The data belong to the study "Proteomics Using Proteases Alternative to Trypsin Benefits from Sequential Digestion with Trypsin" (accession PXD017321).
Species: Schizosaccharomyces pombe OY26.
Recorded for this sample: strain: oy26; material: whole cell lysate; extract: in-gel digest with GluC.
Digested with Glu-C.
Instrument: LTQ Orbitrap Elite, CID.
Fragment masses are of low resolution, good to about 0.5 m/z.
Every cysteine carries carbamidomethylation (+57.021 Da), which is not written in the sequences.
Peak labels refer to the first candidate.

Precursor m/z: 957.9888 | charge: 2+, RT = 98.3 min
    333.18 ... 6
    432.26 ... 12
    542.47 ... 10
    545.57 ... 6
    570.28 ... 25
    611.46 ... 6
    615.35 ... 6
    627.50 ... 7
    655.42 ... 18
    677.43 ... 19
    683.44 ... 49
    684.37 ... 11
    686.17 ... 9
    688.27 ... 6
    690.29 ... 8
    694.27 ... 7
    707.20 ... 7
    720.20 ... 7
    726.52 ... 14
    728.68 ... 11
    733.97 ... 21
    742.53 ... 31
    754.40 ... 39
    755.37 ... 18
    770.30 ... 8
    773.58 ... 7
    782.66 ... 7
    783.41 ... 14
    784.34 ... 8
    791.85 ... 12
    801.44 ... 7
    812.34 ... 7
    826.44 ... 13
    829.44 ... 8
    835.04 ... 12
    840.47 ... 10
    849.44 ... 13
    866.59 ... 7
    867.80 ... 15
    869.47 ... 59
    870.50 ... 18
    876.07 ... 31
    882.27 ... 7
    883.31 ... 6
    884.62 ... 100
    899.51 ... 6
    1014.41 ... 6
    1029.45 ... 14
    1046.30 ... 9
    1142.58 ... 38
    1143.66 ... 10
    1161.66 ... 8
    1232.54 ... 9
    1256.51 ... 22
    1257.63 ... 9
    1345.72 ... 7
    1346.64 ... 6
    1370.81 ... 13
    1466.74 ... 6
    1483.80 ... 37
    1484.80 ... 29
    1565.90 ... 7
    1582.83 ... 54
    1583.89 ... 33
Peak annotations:
884.62  b16++
869.47  b8
1582.83  b14
683.44  b6
754.40  b7
1142.58  b10
1483.80  b13
1583.89  b14 13C
742.53  b13++
1484.80  b13 13C
570.28  b5
1256.51  b11
655.42  a6
870.50  b8 13C
1029.45  b9
726.52  a7
1370.81  b12
432.26  y4
684.37  b6 13C
1143.66  b10 13C
1257.63  b11 13C
1232.54  y11
1161.66  y10
1345.72  y12
1565.90  b14-NH3
1466.74  b13-NH3
333.18  y3
1346.64  y12 13C
899.51  y16-H2O++
Ranking:
1. VRQSVLADCLNNIVNAE: 0.99
Molecular formula: C79H135N25O28S; Explained intensity: 66%; Neutral mass: 1913.963 Da; Order not shown by the fragments: V1-V5, N15-A16